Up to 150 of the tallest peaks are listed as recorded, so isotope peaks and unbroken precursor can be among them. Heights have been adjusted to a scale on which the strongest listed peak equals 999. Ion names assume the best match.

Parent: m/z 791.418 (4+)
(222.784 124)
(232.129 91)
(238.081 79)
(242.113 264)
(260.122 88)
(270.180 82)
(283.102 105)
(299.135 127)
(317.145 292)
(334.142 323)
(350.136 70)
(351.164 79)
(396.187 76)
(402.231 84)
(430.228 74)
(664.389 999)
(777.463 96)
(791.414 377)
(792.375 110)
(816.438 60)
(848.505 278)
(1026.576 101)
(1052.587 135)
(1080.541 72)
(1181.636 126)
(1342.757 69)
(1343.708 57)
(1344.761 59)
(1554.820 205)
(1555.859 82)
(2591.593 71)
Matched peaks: 664.39 y6, 777.46 y7, 848.51 y8, 1052.59 y10, 1181.64 y11, 1554.82 y14, 260.12 b2, 317.15 b3, 430.23 b4, 242.11 b2-H2O, 299.14 b3-H2O, 232.13 a2, 402.23 a4, 791.41 prec 4+, 270.18 int GIV
Candidates:
1) [+57.0215]-TTGIVLDSGDGVTHVVPIYEGFALPHAIAR [40%]
Measured neutral mass: 3161.643 Da

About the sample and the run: Source species: Verticillium dahliae JR2. The sample: strain: JR2; material: mycelium; medium: potato dextrose medium; time: 72 h growth; extract: GFP-Trap affinity pull-down. Protease: trypsin. Recorded on Q Exactive HF. Multiply charged fragments may be listed at their singly charged m/z, since the data were charge-deconvoluted.